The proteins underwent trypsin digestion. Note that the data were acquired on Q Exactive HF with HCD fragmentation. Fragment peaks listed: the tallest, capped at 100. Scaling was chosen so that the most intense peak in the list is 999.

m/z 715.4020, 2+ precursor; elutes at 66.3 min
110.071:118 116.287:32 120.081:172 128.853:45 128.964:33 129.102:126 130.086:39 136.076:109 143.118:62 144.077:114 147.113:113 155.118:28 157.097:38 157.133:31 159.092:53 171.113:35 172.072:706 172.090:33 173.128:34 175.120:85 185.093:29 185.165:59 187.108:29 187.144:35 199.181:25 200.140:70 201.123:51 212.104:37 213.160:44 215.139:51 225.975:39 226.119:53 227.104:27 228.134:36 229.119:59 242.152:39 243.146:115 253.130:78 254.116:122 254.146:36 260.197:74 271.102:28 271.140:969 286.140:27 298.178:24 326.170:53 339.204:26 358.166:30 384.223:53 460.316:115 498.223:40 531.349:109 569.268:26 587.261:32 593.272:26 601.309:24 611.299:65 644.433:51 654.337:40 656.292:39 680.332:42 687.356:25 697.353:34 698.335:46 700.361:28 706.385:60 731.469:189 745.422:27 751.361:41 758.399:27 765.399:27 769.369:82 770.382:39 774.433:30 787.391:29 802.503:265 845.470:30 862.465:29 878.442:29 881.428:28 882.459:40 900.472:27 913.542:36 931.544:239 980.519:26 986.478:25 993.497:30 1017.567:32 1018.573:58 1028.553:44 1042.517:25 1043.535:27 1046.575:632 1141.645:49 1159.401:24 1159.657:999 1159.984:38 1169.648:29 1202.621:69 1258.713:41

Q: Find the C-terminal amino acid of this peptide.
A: Lysine (K)

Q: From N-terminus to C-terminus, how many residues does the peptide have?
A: 14 residues in total.

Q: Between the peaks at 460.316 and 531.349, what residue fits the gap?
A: The gap equals 71.033 and corresponds to alanine (A), which has a residue mass of 71.037.

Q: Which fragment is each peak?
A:
- 1159.657: y11+
- 271.140: b3+
- 172.072: b2+
- 1046.575: y10+
- 802.503: y8+
- 931.544: y9+
- 731.469: y7+
- 129.102: y1-H2O+
- 254.116: b3-NH3+
- 460.316: y4+
- 243.146: a3+
- 144.077: a2+
- 147.113: y1+
- 531.349: y5+
- 253.130: b3-H2O+
- 260.197: y2+
- 229.119: internal-LD
- 185.165: internal-VL-CO
- 384.223: b4+
- 201.123: internal-SI
- 644.433: y6+
- 1141.645: y11-H2O+
- 213.160: internal-VL
- 1028.553: y10-H2O+
- 1258.713: y12+
- 130.086: y1-NH3+
- 157.097: internal-GV
- 913.542: y9-H2O+
- 173.128: internal-SI-CO
- 881.428: b9-H2O+

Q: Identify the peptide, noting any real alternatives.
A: NGVLDEASIASILK
Match probability: 99%

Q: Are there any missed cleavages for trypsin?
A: Missed cleavages: none.

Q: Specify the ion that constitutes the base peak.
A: That peak, m/z 1159.657, is y11+: the last 11 residues (LDEASIASILK), charge 1+.

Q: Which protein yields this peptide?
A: non-specific serine/threonine protein kinase (LOC118311742, A0A8D3BNA0), residues 124 to 137.